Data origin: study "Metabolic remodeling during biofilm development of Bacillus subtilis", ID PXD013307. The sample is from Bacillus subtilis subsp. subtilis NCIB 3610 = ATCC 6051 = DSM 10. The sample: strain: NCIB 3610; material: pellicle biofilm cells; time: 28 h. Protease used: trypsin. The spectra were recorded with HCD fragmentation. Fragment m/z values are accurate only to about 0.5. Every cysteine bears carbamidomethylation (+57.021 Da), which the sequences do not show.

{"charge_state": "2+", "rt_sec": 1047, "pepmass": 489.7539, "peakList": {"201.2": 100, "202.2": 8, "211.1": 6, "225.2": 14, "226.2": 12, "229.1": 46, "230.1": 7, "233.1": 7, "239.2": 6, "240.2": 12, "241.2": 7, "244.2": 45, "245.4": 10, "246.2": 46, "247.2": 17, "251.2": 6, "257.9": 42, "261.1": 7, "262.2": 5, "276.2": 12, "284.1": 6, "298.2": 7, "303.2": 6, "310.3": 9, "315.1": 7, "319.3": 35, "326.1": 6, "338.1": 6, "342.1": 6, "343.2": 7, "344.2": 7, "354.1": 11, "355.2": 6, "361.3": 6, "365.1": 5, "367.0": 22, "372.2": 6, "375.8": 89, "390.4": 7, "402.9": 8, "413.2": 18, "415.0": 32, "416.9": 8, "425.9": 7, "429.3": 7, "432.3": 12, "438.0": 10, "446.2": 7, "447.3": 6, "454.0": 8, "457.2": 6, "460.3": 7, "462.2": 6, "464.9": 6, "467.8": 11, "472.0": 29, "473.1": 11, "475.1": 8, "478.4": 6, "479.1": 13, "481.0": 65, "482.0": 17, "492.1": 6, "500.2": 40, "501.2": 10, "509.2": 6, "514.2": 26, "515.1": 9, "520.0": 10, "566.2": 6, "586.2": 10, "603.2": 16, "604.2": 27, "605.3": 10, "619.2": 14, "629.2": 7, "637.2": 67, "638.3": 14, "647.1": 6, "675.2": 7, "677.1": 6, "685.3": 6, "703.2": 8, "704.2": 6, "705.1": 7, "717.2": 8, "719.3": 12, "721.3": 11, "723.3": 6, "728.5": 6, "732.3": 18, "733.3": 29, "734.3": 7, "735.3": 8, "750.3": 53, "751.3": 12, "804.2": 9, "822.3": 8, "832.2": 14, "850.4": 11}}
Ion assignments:
y2 +EK: 276.2
y3 +H: 413.2
y4 +S: 500.2
y5 +H: 637.2
y5^2: 319.3
y6 +I: 750.3
y6^2: 375.8
y7^2 +I: 432.3
b2 +DI: 229.1
b3 +I: 342.1
b4 +H: 479.1
b5 +S: 566.2
b6 +H: 703.2
b7 +E: 832.2
y5-18: 619.2
y6-18: 732.3
y6-17: 733.3
b2-18: 211.1
b6-18: 685.3
a2: 201.2
p-18^2: 481.0
y4 13C: 501.2
y5 13C: 638.3
y6-17 13C: 734.3
y6 13C: 751.3
Hits:
  DIIHSHEK (0.99)
Formula: C42H67N13O14
Calculated mass: 977.4930 Da
Intensity explained: 46%
Cleavages seen: 7 of 7
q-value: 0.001
Organism: Bacillus subtilis
Neutral mass: 977.493 Da
Residues the ladder does not order: none